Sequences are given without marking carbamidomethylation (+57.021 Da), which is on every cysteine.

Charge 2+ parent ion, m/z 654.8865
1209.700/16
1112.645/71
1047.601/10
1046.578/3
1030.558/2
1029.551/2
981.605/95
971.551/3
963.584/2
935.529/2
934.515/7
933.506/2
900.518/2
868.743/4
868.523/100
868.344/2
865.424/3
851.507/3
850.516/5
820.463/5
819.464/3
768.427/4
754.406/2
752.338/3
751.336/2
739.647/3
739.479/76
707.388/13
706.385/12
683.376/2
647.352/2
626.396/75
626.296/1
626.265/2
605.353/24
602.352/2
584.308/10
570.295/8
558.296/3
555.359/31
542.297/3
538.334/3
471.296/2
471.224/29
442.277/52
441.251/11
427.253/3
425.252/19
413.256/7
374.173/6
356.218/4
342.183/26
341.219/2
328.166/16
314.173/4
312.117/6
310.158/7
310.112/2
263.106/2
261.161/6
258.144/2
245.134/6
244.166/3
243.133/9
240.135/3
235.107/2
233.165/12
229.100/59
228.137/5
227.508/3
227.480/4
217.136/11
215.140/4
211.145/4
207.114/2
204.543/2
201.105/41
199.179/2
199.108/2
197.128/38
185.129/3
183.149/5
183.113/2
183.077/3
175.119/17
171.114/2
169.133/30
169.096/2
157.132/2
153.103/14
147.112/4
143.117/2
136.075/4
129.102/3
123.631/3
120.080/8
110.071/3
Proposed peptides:
  VPMLELALPGLR: 0.99
Modified residues: none; Formula: C60H105N15O15S; Theoretical neutral mass: 1307.7635 Da; Mass error: -3.9 ppm; Share of listed intensity explained: 80%; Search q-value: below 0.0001; From protein: Sulfotransferase 1B1 (SULT1B1, Q3T0Y3); Protein positions: 79-90; Measured neutral mass: 1307.758 Da; Order not fixed by the main ion series: P9-L11
Annotation: {"int GL-CO": 143.117, "int LA-CO": 157.132, "a2": 169.133, "int GL": 171.114, "y1": 175.119, "int LP-CO": 183.149, "int LA": 185.129, "b2": 197.128, "int PM-CO": 201.105, "int LP": 211.145, "int LE-CO": 215.140, "int PM": 229.100, "int LE": 243.133, "b3-H2O": 310.158, "int ELA": 314.173, "b3": 328.166, "int PML": 342.183, "int LEL": 356.218, "int MLE": 374.173, "a4": 413.256, "y4-NH3": 425.252, "int LELA": 427.253, "b4": 441.251, "y4": 442.277, "int PMLE": 471.224, "y5-NH3": 538.334, "a5": 542.297, "y5": 555.359, "b5": 570.295, "int PMLEL": 584.308, "y11 2+": 605.353, "y6": 626.396, "b6": 683.376, "y7": 739.479, "b7": 754.406, "y8-H2O": 850.516, "y8": 868.523, "y9": 981.605, "y10": 1112.645, "y11": 1209.700}

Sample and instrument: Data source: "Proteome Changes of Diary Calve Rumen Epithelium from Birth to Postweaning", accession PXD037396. Species sampled: Bos taurus. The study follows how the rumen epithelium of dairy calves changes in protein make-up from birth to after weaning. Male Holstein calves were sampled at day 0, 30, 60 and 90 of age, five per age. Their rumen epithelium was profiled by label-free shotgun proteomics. The peptides come from proteins digested with trypsin. Precursors were fragmented using HCD; instrument: Q Exactive HF.